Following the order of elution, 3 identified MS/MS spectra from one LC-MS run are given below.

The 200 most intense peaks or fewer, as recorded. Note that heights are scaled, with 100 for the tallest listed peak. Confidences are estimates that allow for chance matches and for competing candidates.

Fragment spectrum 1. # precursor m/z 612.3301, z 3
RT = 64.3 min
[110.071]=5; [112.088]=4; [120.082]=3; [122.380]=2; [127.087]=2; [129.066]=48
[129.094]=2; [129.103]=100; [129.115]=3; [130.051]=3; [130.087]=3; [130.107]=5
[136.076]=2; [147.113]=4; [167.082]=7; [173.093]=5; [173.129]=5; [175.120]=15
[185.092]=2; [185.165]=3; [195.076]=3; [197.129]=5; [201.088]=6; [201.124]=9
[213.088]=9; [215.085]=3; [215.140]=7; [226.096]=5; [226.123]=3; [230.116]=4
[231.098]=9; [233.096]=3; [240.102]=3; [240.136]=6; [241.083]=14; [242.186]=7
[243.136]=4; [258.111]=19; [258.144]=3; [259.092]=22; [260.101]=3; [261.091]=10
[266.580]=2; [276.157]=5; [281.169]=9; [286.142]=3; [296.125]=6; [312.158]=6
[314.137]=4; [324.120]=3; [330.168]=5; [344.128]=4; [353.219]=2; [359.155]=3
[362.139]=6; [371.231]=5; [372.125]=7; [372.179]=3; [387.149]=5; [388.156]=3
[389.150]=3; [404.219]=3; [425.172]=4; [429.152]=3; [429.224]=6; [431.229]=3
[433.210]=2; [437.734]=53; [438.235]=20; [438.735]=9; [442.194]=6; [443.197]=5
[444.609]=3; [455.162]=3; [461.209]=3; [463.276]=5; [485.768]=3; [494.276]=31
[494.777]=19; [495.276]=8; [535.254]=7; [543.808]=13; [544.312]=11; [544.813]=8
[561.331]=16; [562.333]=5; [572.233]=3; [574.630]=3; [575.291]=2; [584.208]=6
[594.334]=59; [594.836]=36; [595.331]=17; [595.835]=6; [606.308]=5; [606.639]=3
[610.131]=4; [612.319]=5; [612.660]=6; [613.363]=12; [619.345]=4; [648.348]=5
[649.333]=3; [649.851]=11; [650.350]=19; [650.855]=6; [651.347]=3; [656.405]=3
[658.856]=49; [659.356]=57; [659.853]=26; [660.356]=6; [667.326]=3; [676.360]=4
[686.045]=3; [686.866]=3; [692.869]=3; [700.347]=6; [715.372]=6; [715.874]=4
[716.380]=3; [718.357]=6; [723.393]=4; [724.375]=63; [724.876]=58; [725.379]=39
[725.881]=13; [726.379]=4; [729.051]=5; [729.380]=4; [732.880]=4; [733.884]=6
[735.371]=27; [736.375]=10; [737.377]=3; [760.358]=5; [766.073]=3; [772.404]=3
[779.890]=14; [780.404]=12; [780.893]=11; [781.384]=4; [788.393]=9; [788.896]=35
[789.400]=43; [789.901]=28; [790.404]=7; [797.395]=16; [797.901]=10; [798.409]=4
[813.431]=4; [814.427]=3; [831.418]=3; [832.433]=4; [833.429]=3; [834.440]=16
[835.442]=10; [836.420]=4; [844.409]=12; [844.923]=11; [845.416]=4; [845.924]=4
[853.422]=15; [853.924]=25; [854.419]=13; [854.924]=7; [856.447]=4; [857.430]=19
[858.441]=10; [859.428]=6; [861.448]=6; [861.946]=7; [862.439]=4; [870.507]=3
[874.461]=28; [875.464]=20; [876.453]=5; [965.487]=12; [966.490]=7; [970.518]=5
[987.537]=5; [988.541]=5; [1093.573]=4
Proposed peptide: LKEIEEKMVSLMQEK
Probability correct: 99%
Precursor error: +5.7 ppm
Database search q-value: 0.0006
Peak annotations: y1 147.113, y2 276.157, y3 404.219, y4 535.254, y5 648.348, y6 735.371, y7 834.440, y8 965.487, y9 1093.573, y12^2+ 732.880, y13^2+ 797.395, y14^2+ 861.448, y14^3+ 574.630, b2 242.186, b3 371.231, b7 870.507, b13^2+ 780.404, b14^2+ 844.923, y1-18 129.103, y1-17 130.087, y2-18 258.144, y6-17 718.357, y11-18^2+ 667.326, y13-18^2+ 788.393, y13-17^2+ 788.896, b3-18 353.219, b6-18 724.375, b14-17^2+ 836.420, EIE internal 372.179, MQE internal 389.150, MVSL internal 431.229, b6-18 isotope 725.379, b6-18 2nd isotope 726.379, y6 isotope 736.375, y6 2nd isotope 737.377, y13-17^2+ isotope 789.400, y13-17^2+ 2nd isotope 789.901, y13-17^2+ 3rd isotope 790.404, y13^2+ isotope 797.901, y13^2+ 2nd isotope 798.409, y7 isotope 835.442, y14^2+ isotope 861.946, y8 isotope 966.490
Looks chimeric with: GAEEMETVIPTDVMRR, 3+, precursor 611.97. Ions: b2 129.066, y1 175.120, b4 387.149, y4 561.331, y5 676.360, y7 874.461, y8 987.537

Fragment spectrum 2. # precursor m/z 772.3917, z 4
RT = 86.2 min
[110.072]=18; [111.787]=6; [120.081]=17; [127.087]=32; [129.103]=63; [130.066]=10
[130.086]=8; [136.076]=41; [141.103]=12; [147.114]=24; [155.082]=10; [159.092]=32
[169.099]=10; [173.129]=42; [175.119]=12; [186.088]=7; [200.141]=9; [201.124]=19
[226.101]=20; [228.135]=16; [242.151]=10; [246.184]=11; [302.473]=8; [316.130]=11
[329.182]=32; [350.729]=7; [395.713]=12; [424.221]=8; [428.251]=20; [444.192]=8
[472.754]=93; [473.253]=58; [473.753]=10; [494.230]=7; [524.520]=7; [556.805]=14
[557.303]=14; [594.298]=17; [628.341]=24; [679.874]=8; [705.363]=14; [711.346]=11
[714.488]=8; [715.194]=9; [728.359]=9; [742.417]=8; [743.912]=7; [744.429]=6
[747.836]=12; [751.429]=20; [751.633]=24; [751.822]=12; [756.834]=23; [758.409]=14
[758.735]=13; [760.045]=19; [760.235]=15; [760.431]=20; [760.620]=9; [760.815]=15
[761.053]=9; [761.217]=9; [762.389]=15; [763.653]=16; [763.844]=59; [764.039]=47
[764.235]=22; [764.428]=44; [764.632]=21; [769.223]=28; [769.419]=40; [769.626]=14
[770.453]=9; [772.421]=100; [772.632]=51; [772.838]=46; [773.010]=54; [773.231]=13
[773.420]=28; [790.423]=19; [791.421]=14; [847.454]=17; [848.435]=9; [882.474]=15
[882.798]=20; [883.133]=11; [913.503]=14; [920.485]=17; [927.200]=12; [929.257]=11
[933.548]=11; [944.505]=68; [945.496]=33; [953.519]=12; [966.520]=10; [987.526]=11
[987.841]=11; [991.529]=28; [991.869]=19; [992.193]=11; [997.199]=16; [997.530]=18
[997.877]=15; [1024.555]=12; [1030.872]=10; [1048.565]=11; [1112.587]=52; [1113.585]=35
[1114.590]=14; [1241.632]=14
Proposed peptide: SIQVYNPTTNSLNVQWEPAPGPVQQYR
Probability correct: 90%
Precursor error: +3.9 ppm
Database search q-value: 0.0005
Peak annotations: y1 175.119, y4 594.298, y6 790.423, y6^2+ 395.713, y7 847.454, y7^2+ 424.221, y8 944.505, y8^2+ 472.754, y10 1112.587, y10^2+ 556.805, y11 1241.632, b2 201.124, b3 329.182, b4 428.251, b6 705.363, a2 173.129, QWE internal 444.192, immonium Y 136.076, immonium W 159.092, y8^2+ isotope 473.253, y8^2+ 2nd isotope 473.753, y10^2+ isotope 557.303, y6 isotope 791.421, y10 isotope 1113.585, y10 2nd isotope 1114.590

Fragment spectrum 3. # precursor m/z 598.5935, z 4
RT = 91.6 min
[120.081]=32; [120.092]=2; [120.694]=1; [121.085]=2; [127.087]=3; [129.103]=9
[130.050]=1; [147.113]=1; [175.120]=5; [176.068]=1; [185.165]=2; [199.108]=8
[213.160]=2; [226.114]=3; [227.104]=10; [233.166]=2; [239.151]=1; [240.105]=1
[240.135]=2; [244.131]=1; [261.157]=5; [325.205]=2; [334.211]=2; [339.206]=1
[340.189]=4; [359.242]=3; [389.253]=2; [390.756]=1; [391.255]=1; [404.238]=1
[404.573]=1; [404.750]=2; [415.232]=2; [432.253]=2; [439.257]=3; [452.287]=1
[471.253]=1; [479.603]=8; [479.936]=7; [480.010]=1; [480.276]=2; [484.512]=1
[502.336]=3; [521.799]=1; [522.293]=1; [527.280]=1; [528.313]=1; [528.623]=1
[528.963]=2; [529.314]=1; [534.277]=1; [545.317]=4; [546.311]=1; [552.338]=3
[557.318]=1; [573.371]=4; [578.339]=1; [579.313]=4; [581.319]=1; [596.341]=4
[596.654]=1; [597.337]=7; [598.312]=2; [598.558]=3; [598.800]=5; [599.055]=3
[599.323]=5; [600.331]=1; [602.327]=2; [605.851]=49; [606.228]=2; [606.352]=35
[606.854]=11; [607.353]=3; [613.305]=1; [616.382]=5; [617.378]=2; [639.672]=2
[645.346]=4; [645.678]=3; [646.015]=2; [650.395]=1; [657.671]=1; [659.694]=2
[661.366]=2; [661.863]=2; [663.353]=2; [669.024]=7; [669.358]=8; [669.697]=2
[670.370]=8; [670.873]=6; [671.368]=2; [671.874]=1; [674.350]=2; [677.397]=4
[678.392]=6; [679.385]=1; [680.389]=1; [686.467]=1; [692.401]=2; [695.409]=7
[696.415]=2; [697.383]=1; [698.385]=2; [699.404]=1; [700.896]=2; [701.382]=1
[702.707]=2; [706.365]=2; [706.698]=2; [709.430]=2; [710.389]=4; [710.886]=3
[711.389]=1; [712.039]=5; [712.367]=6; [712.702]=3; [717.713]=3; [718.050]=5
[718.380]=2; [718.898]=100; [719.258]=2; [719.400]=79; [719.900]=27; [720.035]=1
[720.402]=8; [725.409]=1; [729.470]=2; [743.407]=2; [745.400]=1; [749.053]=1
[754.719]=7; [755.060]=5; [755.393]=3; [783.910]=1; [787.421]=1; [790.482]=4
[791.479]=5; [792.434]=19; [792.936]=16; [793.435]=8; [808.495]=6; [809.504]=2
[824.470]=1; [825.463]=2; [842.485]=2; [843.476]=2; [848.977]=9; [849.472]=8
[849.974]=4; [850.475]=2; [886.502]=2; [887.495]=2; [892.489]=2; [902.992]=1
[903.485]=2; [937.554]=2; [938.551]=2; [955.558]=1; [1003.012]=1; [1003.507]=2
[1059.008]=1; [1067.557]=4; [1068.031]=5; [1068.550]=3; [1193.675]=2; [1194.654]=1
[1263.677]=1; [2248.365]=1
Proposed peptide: QKPEIVLFPEPARVLEGEIAR
Probability correct: 99%
Precursor error: +5.3 ppm
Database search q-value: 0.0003
Peak annotations: y1 175.120, y3 359.242, y6 674.350, y7 787.421, y8 886.502, y9^2+ 521.799, y10^2+ 557.318, y11^2+ 605.851, y11^3+ 404.238, y12^2+ 670.370, y13^2+ 718.898, y13^3+ 479.603, y14^2+ 792.434, y14^3+ 528.623, y15^2+ 848.977, b5 596.341, b6 695.409, b7 808.495, b7^2+ 404.750, b8 955.558, y4-17 471.253, y11-17 1193.675, y12-18^2+ 661.366, y13-17^2+ 710.389, y14-17^2+ 783.910, b2-18 239.151, b2-17 240.135, b5-18 578.339, b5-17 579.313, b6-18 677.397, b6-17 678.392, b6-18^2+ 339.206, b7-18 790.482, b7-17 791.479, b8-18 937.554, b8-17 938.551, IV-28 internal 185.165, PE-28 internal 199.108, IV internal 213.160, PE internal 227.104, PEI internal 340.189, PEIV internal 439.257, PEIVL internal 552.338, immonium F 120.081, immonium F isotope 121.085, y11^3+ isotope 404.573, y13^3+ isotope 479.936, y14^3+ isotope 528.963, y11^2+ isotope 606.352, y11^2+ 2nd isotope 606.854, y11^2+ 3rd isotope 607.353, y12-18^2+ isotope 661.863, y12^2+ isotope 670.873, b6 isotope 696.415, y13-17^2+ isotope 710.886, y13-17^2+ 2nd isotope 711.389, y13^2+ isotope 719.400, y13^2+ 2nd isotope 719.900, y13^2+ 3rd isotope 720.402, y14^2+ isotope 792.936, y14^2+ 2nd isotope 793.435, b7 isotope 809.504, y15^2+ isotope 849.472, y15^2+ 2nd isotope 849.974, y15^2+ 3rd isotope 850.475

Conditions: Species in the dataset: Anolis carolinensis and Pogona vitticeps. Recorded for this sample: material: back skin. Protease: trypsin. Fragmentation: HCD; instrument: Orbitrap Exploris 480.